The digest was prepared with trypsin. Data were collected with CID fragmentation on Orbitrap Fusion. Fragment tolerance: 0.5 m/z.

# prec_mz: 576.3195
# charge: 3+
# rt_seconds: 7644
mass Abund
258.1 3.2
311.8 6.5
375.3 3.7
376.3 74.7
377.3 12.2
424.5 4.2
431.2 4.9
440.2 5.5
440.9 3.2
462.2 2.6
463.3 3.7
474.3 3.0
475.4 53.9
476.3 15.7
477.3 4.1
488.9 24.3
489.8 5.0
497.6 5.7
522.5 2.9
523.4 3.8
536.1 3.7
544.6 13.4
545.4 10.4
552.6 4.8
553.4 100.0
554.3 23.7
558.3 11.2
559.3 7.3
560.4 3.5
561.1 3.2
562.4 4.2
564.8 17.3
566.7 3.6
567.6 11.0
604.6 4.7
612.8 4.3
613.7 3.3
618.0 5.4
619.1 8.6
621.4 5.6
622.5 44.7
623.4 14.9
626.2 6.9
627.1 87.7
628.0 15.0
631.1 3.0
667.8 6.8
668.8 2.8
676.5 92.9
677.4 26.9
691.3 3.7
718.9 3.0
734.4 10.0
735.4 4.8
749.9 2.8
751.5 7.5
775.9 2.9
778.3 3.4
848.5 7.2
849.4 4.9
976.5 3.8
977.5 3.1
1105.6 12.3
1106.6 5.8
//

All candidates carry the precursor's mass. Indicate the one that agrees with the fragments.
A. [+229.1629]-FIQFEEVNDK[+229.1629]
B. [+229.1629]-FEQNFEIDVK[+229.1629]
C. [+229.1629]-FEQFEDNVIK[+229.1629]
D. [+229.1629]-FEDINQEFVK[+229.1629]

D, namely [+229.1629]-FEDINQEFVK[+229.1629].

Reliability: 0.99
Ion assignments: y1 (376.3), y5(2+) (440.2), y2 (475.4), y2+i (476.3), b6(2+) (488.9), b7(2+) (553.4), b3 (621.4), y3 (622.5), y3+i (623.4), b8(2+) (627.1), b9(2+) (676.5), b4 (734.4), b4+i (735.4), y4 (751.5), b5 (848.5), b5+i (849.4), b6 (976.5), b7 (1105.6)